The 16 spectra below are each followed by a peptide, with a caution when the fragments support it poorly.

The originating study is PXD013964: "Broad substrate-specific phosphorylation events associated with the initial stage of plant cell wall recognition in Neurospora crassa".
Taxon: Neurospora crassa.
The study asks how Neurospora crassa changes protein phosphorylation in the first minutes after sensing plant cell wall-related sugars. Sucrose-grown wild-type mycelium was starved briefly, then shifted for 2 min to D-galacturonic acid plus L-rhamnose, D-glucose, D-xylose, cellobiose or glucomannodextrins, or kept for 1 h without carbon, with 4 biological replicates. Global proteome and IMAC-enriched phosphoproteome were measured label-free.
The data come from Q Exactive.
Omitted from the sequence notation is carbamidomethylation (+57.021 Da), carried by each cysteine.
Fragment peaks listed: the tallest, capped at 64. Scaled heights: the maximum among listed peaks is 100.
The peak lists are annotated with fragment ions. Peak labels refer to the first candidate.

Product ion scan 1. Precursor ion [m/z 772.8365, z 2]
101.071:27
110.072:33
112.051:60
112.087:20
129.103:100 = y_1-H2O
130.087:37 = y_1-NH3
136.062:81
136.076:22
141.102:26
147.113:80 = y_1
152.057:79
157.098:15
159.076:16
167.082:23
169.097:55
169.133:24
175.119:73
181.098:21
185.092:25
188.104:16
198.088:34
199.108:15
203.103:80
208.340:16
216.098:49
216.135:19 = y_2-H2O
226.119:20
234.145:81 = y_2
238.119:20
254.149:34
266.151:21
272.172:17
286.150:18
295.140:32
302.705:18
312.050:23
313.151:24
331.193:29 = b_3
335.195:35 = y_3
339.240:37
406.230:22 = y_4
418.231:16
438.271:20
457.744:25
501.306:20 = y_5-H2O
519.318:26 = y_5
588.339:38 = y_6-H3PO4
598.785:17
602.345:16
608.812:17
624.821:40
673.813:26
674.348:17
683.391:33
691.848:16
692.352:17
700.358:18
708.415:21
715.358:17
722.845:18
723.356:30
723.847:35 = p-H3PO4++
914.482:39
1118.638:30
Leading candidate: KTTM[+15.9949]S[+79.9663]TIS[+79.9663]LATSK - 60%; KTTM[+15.9949]ST[+79.9663]IS[+79.9663]LATSK - 20%; KTT[+79.9663]M[+15.9949]STIS[+79.9663]LATSK - 5%; another sequence or form - 15%
The peaks do not settle the modification site.

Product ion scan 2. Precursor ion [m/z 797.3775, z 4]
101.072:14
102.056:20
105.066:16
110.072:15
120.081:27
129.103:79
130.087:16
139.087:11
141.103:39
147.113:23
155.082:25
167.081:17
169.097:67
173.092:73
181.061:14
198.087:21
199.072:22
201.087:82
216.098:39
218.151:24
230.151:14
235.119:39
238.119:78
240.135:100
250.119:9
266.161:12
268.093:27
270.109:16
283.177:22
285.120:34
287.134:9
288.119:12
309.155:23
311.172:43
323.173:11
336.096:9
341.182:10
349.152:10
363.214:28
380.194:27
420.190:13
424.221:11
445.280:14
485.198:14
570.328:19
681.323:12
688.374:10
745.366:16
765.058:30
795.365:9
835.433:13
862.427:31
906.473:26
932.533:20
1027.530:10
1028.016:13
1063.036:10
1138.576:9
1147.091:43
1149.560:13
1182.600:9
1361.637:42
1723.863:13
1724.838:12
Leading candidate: unknown

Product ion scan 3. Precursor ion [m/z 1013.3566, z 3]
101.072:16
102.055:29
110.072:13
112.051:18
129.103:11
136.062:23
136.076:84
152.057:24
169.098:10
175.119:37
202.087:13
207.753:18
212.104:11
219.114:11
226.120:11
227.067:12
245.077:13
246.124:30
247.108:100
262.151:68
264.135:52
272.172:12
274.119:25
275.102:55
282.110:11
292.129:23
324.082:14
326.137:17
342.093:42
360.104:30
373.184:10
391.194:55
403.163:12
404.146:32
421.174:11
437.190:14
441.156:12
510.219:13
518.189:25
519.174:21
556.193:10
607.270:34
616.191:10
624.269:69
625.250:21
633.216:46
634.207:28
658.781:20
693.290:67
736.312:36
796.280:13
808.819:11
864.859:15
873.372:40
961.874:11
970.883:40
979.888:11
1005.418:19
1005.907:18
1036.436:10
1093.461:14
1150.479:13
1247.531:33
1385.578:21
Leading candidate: unidentified

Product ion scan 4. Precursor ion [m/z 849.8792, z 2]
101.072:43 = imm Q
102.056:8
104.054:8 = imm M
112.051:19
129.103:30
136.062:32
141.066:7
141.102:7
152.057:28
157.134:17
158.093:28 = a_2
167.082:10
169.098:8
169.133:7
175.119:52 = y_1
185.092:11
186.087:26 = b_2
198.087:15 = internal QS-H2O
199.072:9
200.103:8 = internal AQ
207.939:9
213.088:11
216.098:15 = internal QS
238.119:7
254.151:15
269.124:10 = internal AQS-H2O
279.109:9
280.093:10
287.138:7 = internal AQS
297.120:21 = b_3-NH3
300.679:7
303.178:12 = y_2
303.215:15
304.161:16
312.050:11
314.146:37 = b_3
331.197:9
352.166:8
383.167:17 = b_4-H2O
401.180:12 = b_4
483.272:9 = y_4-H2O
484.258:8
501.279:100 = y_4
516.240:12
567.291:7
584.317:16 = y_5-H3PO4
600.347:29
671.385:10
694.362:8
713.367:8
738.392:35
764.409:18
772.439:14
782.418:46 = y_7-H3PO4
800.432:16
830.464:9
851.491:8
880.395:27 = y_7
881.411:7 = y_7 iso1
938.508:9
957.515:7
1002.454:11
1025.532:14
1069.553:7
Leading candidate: NAQSMSSLPTT[+79.9663]PTQR - 75%; NAQSMSS[+79.9663]LPTTPTQR - 10%; NAQSMS[+79.9663]SLPTTPTQR - 5%; NAQSMSSLPT[+79.9663]TPTQR - 5%
The peaks do not settle the modification site.

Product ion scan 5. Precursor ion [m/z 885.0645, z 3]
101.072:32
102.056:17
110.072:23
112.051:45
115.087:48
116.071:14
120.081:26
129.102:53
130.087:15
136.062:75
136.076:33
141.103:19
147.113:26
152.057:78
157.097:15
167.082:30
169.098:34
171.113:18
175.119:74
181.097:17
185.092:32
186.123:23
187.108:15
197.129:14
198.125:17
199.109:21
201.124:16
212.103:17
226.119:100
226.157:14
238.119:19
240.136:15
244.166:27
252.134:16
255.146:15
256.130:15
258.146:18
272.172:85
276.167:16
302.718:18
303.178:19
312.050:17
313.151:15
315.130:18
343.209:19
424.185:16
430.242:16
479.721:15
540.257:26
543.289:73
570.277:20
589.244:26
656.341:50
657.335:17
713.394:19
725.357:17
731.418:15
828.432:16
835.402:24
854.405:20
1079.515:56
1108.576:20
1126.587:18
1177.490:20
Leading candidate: none found

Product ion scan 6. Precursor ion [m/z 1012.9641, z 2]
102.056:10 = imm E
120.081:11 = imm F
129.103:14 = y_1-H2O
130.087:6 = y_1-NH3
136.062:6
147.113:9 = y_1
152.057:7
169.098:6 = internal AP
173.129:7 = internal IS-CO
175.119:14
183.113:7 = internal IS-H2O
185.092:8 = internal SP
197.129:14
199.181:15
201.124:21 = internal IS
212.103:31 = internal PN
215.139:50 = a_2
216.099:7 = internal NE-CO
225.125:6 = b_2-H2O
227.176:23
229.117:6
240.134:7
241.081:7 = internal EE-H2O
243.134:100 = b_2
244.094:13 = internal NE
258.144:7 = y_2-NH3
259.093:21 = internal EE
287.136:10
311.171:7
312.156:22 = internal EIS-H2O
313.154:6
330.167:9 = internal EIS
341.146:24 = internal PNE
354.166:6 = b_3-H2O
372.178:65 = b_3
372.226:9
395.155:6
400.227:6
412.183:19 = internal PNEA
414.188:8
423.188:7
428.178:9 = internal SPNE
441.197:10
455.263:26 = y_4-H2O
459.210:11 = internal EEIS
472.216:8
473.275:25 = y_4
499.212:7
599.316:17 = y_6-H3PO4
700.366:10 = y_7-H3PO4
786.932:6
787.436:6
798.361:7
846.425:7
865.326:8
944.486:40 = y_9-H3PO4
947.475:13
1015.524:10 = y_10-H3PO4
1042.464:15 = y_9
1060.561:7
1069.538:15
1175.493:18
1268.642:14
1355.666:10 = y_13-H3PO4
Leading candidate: LEEISPNEAPFTGS[+79.9663]PTQK - 98%
Share of listed intensity explained: 70% | Residues the ladder does not order: L1-E2, I4-A9, P10-S14, P15-Q17

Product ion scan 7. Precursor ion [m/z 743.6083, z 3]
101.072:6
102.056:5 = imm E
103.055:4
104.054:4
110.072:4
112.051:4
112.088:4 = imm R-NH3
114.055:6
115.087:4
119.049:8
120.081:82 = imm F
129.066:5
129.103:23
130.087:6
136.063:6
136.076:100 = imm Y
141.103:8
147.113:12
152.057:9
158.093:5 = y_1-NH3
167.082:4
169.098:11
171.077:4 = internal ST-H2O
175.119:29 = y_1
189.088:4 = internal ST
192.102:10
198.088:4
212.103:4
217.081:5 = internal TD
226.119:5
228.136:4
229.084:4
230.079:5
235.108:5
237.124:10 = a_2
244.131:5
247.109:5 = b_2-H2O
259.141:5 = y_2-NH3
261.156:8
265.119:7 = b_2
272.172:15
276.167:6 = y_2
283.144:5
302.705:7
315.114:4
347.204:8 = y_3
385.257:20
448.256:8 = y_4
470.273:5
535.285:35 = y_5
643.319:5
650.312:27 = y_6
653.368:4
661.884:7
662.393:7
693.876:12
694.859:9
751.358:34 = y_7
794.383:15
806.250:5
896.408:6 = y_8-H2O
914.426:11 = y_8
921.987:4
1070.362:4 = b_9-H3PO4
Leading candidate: YTFS[+79.9663]DDEDDFYTDSTATR - 90%; YT[+79.9663]FSDDEDDFYTDSTATR - 10%
The peaks do not settle the modification site.
Share of listed intensity explained: 57% | Residues the ladder does not order: Y1-T2, F3-F10

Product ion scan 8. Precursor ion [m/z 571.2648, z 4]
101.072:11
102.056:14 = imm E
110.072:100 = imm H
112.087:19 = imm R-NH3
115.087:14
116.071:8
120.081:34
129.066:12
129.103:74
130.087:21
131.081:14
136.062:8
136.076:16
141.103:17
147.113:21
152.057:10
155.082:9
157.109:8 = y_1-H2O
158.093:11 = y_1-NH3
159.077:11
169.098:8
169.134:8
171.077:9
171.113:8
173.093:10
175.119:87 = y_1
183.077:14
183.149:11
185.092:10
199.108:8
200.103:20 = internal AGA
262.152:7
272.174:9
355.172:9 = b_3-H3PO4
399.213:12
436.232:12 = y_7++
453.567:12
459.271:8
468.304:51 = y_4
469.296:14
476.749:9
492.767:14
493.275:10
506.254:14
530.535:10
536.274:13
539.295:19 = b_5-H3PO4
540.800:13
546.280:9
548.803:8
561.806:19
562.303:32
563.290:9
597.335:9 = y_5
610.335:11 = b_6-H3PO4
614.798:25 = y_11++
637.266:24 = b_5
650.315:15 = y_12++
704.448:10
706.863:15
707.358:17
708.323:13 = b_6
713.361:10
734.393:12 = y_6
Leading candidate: RES[+79.9663]LAASSTAGANDHHEPPVR - 98%
Share of listed intensity explained: 42% | Residues the ladder does not order: R1-A5, S7-T9, G11-D14, P18-V20

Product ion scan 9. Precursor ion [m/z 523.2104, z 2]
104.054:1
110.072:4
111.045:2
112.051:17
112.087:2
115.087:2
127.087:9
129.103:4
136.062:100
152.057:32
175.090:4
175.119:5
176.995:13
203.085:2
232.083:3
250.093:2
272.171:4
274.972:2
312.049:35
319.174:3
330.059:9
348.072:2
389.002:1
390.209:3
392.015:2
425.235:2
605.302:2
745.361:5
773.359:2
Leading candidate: none found

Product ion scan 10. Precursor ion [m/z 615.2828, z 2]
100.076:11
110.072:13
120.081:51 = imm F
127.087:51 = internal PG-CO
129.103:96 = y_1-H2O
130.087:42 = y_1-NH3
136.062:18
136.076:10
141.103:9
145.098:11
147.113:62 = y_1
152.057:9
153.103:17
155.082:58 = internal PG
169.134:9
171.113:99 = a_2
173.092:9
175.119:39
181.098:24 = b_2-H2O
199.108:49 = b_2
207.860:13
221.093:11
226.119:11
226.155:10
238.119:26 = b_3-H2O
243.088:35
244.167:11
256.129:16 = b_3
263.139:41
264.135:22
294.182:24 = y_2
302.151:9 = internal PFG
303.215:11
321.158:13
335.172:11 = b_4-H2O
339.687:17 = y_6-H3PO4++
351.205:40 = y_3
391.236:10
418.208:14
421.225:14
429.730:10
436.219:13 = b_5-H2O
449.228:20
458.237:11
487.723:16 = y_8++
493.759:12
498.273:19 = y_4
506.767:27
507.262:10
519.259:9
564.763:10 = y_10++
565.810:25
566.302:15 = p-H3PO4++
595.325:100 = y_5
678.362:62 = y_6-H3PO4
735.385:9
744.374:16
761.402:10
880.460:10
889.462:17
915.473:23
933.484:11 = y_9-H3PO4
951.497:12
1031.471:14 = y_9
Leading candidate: TPGPTT[+79.9663]PFGFK - 98%
Share of listed intensity explained: 61% | Residues the ladder does not order: P4-T6

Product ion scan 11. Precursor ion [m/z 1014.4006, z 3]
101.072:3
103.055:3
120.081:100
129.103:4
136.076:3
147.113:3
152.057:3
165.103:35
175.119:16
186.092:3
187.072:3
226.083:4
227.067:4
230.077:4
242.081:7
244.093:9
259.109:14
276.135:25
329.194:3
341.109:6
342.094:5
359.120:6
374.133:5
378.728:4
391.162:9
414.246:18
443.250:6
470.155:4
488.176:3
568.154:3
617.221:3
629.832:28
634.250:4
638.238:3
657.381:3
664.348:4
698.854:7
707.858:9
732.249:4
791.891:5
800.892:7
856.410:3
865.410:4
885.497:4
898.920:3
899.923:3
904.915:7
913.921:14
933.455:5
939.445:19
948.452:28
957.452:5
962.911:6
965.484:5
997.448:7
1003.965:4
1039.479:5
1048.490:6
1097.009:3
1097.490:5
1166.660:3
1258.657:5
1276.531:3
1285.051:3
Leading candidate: unknown

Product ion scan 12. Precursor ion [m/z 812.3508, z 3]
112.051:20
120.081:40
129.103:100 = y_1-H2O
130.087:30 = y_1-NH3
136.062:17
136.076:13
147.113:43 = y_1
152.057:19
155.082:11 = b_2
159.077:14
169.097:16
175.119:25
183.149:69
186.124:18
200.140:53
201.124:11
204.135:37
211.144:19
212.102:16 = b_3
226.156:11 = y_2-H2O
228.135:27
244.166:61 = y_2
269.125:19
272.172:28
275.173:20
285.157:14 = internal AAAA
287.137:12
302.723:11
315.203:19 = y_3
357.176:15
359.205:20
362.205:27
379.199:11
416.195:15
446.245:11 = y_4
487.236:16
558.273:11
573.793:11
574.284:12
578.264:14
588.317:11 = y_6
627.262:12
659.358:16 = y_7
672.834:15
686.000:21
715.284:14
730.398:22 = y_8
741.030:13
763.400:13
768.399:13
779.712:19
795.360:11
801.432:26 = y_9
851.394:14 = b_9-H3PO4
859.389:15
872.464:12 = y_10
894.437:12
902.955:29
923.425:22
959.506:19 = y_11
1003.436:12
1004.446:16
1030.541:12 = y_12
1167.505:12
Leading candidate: PGGPDRTS[+79.9663]TS[+79.9663]STTASAAAAAAMAPK - 10%; PGGPDRTSTS[+79.9663]S[+79.9663]TTASAAAAAAMAPK - 10%; PGGPDRTS[+79.9663]TSS[+79.9663]TTASAAAAAAMAPK - 10%; PGGPDRTSTS[+79.9663]ST[+79.9663]TASAAAAAAMAPK - 5%; another sequence or form - 65%
The peaks do not settle the modification site.

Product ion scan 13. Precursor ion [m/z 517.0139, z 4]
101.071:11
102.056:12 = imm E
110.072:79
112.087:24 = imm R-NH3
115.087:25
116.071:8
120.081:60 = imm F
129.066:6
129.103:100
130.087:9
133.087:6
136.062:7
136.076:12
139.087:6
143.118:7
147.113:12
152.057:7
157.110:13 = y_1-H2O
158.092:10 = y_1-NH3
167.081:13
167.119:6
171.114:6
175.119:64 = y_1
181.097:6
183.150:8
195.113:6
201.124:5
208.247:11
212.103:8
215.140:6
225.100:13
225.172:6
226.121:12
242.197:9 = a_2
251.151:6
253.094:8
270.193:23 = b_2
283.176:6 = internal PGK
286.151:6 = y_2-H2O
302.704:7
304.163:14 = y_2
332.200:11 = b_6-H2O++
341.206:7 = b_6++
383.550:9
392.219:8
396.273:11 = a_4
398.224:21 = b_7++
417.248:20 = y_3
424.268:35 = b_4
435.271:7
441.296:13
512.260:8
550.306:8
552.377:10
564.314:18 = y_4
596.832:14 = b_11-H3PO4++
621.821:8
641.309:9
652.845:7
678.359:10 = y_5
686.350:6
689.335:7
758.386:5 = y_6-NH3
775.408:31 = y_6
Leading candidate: RLPGKENGRTT[+79.9663]PNFLER - 70%; RLPGKENGRT[+79.9663]TPNFLER - 25%
The peaks do not settle the modification site.

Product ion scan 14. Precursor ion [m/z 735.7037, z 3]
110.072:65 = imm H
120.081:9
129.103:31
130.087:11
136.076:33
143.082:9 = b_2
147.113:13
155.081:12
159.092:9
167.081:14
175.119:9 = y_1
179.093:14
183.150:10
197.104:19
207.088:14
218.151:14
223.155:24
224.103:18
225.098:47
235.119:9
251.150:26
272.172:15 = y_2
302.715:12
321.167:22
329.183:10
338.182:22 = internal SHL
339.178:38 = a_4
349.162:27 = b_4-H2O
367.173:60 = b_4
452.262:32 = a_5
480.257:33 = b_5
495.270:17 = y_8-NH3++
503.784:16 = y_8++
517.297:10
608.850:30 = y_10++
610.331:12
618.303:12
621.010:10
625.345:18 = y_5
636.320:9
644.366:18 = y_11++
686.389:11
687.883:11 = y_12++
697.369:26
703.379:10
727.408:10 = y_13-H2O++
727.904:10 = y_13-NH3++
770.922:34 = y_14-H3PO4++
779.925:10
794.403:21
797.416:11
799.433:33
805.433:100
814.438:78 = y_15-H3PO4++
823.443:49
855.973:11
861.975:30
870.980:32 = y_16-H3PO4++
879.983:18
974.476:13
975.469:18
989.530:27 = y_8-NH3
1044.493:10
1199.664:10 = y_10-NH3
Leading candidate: AASHLSS[+79.9663]PSAPLPQRPQQPR - 45%; AASHLS[+79.9663]SPSAPLPQRPQQPR - 30%; AASHLSSPS[+79.9663]APLPQRPQQPR - 25%
The peaks do not settle the modification site.

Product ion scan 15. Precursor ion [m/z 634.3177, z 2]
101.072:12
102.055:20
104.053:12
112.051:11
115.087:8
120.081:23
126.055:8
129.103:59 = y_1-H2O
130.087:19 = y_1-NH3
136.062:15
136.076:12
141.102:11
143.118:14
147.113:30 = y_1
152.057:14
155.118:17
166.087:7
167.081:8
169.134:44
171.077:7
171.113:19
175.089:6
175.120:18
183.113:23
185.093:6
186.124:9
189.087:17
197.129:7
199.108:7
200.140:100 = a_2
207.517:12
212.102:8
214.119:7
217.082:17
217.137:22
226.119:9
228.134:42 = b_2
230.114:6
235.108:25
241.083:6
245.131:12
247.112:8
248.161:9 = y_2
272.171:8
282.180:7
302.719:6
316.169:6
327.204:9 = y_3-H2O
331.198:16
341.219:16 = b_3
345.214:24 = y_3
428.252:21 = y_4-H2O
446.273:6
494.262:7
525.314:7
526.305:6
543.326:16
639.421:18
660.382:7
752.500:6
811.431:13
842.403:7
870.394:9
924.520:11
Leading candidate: NLLNVS[+79.9663]TTPTK - 45%; NLLNVSTT[+79.9663]PTK - 45%; NLLNVST[+79.9663]TPTK - 10%
The peaks do not settle the modification site.

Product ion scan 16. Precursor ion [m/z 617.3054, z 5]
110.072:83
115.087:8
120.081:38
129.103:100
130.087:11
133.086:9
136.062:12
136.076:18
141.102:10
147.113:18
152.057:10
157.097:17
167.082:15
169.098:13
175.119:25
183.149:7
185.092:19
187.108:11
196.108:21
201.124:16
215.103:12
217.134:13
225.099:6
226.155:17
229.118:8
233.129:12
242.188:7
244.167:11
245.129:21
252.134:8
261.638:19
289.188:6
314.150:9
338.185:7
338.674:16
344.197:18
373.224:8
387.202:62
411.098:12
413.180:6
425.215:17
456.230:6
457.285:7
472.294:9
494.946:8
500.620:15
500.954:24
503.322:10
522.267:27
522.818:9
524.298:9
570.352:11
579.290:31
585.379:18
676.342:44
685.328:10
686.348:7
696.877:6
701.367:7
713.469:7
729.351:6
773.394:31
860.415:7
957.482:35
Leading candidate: unknown